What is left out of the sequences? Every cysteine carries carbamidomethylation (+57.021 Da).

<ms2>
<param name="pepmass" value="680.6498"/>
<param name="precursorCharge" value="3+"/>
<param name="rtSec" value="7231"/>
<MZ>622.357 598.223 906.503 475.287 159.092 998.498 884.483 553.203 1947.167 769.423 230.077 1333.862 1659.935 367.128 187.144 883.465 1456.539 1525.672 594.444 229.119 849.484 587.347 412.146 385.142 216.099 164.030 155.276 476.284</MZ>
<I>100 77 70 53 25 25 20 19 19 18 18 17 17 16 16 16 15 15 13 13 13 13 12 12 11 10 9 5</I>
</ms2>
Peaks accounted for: y4 at 475.29 | y5 +F at 622.36 | y6 +F at 769.42 | y7 +N at 883.47 | y8 +D at 998.50 | b4 at 412.15 | b5 +W at 598.22 | internal TN at 216.10 | internal LD at 229.12 | internal DN at 230.08 | immonium W at 159.09
First choice: [-17.0265]-QADNWETTLDNFFTNIK (fairly confident, 90%)
Modified residues: cyclisation to pyroglutamate on the N-terminus; Chemical formula: C92H130N22O31; Calculated monoisotopic mass: 2038.9272 Da; Matched intensity: 55%; Cleavages seen: 7 of 16; From protein: cysteine--tRNA ligase (SMACR_03362, A0A8S8ZV43); Position in protein: 499-515; Taxon: Sordaria macrospora; Observed mass: 2038.928 Da

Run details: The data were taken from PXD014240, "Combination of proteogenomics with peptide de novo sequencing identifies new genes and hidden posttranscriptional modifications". The biological source of the sample is Sordaria macrospora. Conditions of this sample: strain: R19027 (wild type); genotype: wild type; genome: PRJNA391581; material: mycelium; time: 7 days; medium: BMM liquid medium; method: trypsin digestion, pH 8. Protein cleavage by trypsin.